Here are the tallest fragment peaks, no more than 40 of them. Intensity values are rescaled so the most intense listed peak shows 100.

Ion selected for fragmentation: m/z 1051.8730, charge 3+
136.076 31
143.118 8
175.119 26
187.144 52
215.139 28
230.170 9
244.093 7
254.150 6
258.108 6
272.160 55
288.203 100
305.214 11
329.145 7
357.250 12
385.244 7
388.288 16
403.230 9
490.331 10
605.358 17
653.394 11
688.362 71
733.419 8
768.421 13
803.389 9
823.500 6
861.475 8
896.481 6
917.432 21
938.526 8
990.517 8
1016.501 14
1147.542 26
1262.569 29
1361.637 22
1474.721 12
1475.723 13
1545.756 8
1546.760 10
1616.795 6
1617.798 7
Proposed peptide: TLGLYGK(+304.21)DQQEAALVDMVNDGVEDLR - very high
Mods: a TMTpro tag on K7
Molecular formula: C129[13C]7H222N34[15N]2O47S
Theoretical neutral mass: 3152.5984 Da
Explained intensity: 90%
Bond coverage: 16 of 25
Protein: Glutathione S-transferase P (GSTP1, P09211)
Species: Homo sapiens
Measured neutral mass: 3152.597 Da
Residues the ladder does not order: T1-L2, Y5-E11, G21-E23
Assigned peaks:
136.076 31 Imm-Y
143.118 8 ?
175.119 26 y1
187.144 52 a2
215.139 28 b2
230.170 9 ?
244.093 7 int(DQ)
254.150 6 b3-H2O
258.108 6 int(QE)
272.160 55 b3
288.203 100 y2
305.214 11 intact tag
329.145 7 int(QEA)
357.250 12 a4
385.244 7 b4
388.288 16 ?
403.230 9 y3
490.331 10 int(GK(+304.21))
605.358 17 int(GK(+304.21)D)
653.394 11 int(YGK(+304.21))
688.362 71 y6
733.419 8 int(GK(+304.21)DQ)
768.421 13 int(YGK(+304.21)D)
803.389 9 y7
823.500 6 ?
861.475 8 ?
896.481 6 ?
917.432 21 y8
938.526 8 ?
990.517 8 ?
1016.501 14 y9
1147.542 26 y10
1262.569 29 y11
1361.637 22 y12
1474.721 12 y13
1475.723 13 y13 13C
1545.756 8 y14
1546.760 10 y14 13C
1616.795 6 y15
1617.798 7 y15 13C

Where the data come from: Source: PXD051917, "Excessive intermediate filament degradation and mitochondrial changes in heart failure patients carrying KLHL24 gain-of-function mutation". Source organism: Homo sapiens. For digestion, trypsin was used. Peptides were fragmented with HCD and the spectra were recorded on Orbitrap Exploris 480.